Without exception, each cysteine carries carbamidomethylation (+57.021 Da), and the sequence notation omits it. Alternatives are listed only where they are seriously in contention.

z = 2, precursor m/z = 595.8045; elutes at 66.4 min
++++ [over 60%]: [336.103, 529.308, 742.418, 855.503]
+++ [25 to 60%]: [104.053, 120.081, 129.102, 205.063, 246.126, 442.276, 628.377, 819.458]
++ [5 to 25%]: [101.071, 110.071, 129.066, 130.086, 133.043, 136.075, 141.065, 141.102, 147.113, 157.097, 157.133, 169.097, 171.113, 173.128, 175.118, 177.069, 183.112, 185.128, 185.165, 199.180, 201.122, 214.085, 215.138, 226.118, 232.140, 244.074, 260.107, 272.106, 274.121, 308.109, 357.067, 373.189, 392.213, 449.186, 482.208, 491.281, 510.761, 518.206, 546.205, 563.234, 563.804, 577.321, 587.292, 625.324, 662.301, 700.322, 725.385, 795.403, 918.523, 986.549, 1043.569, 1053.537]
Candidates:
* M[+15.9949]GMLNVSPIGR (prob. 0.99)
Modifications: oxidation on M1
Chemical formula: C49H87N15O15S2
Monoisotopic mass: 1189.5947 Da
Mass error: -0.3 ppm
Explained intensity: 58%
Bonds covered: 9 of 10
Observed mass: 1189.594 Da
Residues the ladder does not order: P8-I9
Peak labels: 336.103: b3, 855.503: y8, 529.308: y5, 742.418: y7, 205.063: b2, 628.377: y6, 442.276: y4, 104.053: immonium M, 175.118: y1, 272.106: b3-CH4SO, 308.109: a3, 563.804: p-CH4SO++, 232.140: y2, 986.549: y9, 177.069: a2, 1043.569: y10, 141.065: b2-CH4SO, 587.292: p-NH3++, 662.301: b6, 563.234: b5, 546.205: b5-NH3, 171.113: int IG, 449.186: b4

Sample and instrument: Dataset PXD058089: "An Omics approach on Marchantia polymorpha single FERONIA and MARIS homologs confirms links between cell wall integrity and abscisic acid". Sample organism: Marchantia polymorpha. Recorded for this sample: run type: fraction series; material: thallus with rhizoids; pooled conditions: Tak-1, Tak-2, Mpfer-1, Mpmri-1; extract: strong cation exchange fractionation; fraction: SCX fraction 7. Digested with trypsin. Measured on Q Exactive Plus (HCD).